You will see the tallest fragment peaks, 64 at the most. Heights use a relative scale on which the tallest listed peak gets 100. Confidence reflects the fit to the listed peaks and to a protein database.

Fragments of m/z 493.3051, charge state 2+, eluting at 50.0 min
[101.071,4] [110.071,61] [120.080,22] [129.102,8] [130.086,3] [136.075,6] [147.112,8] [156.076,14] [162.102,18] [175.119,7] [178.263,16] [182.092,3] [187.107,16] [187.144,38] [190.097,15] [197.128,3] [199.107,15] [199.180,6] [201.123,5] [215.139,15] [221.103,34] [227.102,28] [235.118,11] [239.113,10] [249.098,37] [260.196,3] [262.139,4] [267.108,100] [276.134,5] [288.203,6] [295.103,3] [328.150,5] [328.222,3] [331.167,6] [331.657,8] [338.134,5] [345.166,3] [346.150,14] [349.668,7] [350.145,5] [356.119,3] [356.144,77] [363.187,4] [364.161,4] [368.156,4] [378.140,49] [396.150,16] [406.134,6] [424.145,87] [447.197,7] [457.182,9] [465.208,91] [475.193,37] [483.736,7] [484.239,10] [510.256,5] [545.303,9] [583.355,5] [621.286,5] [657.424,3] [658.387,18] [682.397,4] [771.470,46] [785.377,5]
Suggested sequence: TIILEQLR, probable, 90%
PTMs: none
Calculated mass: 984.5968 Da
Precursor mass error: -1.1 ppm
Explained intensity: 14%
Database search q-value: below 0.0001
Neutral mass: 984.596 Da
Explained peaks: 175.119 is y1 | 288.203 is y2 | 545.303 is y4 | 658.387 is y5 | 771.470 is y6 | 215.139 is b2 | 328.222 is b3 | 197.128 is b2-H2O | 187.144 is a2 | 101.071 is immonium Q

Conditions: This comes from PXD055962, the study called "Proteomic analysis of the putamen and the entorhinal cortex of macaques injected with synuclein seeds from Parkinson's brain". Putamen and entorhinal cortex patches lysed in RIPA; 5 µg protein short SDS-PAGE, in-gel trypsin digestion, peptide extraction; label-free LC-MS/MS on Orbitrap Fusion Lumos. Conditions of this sample: organism: Papio (baboon). The proteins had been digested by trypsin. Precursors were fragmented using HCD; instrument: Orbitrap Fusion Lumos.